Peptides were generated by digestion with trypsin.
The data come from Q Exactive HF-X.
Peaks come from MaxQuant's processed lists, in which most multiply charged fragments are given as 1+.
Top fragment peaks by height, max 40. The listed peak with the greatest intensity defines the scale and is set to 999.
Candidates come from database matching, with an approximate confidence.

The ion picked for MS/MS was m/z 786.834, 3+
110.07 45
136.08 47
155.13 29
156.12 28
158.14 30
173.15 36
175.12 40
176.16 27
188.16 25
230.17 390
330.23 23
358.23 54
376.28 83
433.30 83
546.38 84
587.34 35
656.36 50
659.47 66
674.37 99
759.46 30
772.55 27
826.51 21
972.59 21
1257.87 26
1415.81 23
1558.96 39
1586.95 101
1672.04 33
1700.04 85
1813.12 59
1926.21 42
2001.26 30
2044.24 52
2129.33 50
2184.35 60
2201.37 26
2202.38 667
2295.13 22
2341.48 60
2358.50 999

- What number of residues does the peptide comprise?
  12 amino acid residues.

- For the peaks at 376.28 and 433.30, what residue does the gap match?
  The match is glycine (G): gap 57.02, residue mass 57.02.

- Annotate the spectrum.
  [(230.17, "intact tag"), (330.23, "y4 2+"), (358.23, "b1"), (376.28, "y1"), (433.30, "y2"), (546.38, "y3"), (659.47, "y4"), (772.55, "y5"), (972.59, "b4"), (1257.87, "y7"), (1558.96, "a7"), (1586.95, "b7"), (1672.04, "a8"), (1700.04, "b8"), (1813.12, "b9"), (1926.21, "b10"), (2001.26, "y11"), (2358.50, "precursor")]

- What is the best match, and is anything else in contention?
  [+229.1629]-QQK[+229.1629]EEQK[+229.1629]IILGK[+229.1629] (high)

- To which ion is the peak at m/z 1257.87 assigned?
  m/z 1257.87 = y7; the last 7 residues (QKIILGK), charge 1+.

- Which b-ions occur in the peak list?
  b1, b4, b7, b8, b9 and b10.

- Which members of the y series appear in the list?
  y1, y2, y3, y4, y5, y7 and y11.